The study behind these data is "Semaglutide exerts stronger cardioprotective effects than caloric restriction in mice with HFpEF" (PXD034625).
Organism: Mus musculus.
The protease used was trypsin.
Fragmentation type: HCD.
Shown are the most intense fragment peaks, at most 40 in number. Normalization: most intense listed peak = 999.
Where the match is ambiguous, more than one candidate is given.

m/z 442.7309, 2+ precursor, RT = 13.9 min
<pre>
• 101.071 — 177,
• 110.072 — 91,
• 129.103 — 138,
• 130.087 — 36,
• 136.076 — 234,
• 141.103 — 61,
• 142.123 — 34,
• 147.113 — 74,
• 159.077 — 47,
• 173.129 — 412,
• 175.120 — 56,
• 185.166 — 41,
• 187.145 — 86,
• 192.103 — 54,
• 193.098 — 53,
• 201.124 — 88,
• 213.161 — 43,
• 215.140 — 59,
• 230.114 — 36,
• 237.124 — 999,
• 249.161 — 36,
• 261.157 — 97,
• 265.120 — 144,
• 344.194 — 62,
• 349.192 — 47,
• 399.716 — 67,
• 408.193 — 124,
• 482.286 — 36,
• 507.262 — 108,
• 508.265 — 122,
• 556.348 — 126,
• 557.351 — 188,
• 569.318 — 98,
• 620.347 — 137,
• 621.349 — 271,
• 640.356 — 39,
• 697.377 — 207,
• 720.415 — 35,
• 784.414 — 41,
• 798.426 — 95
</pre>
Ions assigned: 147.11 -> y1 +K, 261.16 -> y2 +N, 408.19 -> y3 +M[+15.9949], 507.26 -> y4 +V, 620.35 -> y5 +L, 265.12 -> b2 +TY, 129.10 -> y1-18, 130.09 -> y1-17, 344.19 -> y3-64, 556.35 -> y5-64, 237.12 -> a2, 136.08 -> imm Y
First choice: TYLVM[+15.9949]NK (secure, 99%)
Elemental formula: C39H65N9O12S; Monoisotopic mass: 883.4473 Da; Error: -0.1 ppm; Cleavages seen: 5 of 6; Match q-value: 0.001; From protein: Complement C3 (C3, P01027); Location: 491-497; Neutral mass: 883.447 Da